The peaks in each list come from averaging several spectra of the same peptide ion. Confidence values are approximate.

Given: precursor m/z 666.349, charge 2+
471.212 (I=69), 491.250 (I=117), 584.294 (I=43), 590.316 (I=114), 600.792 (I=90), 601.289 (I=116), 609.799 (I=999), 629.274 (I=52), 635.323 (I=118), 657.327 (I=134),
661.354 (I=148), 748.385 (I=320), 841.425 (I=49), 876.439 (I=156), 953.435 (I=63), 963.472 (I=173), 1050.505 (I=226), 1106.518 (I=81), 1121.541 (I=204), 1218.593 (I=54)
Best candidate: IPASSQSAVTSQR
Estimated probability: 0.99
Alternatives: none
PTMs: none
Formula: C54H94N18O21
Monoisotopic mass: 1330.6841 Da
Residues whose order the peaks leave open: T10-R13
Annotation: 471.21 internal-PASSQ; 491.25 y4; 584.29 b6; 590.32 y5; 600.79 y12-H2O²⁺; 601.29 y12-NH3²⁺; 609.80 y12²⁺; 657.33 precursor-H2O²⁺; 661.35 y6; 748.39 y7; 841.43 b9; 876.44 y8; 963.47 y9; 1050.51 y10; 1121.54 y11; 1218.59 y12

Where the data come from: The sample originates from Zea mays. Precursors were fragmented using CID.